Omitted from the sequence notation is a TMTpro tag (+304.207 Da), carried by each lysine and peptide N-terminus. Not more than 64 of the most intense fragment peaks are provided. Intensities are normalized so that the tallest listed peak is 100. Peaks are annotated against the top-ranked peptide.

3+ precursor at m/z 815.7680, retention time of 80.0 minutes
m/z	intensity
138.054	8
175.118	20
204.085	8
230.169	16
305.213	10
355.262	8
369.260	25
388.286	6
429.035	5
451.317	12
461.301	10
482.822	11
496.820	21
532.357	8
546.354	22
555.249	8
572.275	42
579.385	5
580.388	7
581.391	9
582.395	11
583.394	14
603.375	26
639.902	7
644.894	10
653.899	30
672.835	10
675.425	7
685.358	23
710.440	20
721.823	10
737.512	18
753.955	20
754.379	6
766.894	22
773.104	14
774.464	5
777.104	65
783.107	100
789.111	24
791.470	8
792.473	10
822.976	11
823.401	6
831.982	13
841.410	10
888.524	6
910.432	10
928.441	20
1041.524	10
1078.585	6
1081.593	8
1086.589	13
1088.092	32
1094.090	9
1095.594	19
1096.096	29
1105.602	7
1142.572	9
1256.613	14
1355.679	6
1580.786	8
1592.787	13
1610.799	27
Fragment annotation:
y1 +R 175.118
y5 572.275
y6 +L 685.358
b1 +K 737.512
b1^2 369.260
b3^2 +PS 461.301
b4^2 +A 496.820
b5^2 +V 546.354
b6^2 +N 603.375
b7^2 +T 653.899
b8^2 +L 710.440
b9^2 +S 753.955
b15^2 1078.585
y5-NH3 555.249
y7-H3PO4 754.379
y8-H3PO4 841.410
y9-H3PO4 928.441
y10-H3PO4 1041.524
y11-H3PO4 1142.572
y12-H3PO4 1256.613
y13-H3PO4 1355.679
y16-H3PO4 1610.799
b7-H2O^2 644.894
b11-H3PO4^2 831.982
b12-H3PO4^2 888.524
p-H3PO4^3 783.107
whole tag 305.213
Ranked matches:
1. KPSAVNTLSSS(ph)LPQGDR [95%]
Calculated mass: 2444.2921 Da; Mass error: -4.1 ppm; Matched intensity: 53%; Cleavages seen: 12 of 16; Residues the ladder does not order: P2-S3, S10-S11, P13-G15

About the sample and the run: The sample: fraction: 7. The peptides come from proteins digested with trypsin. Note that fragmentation was by HCD.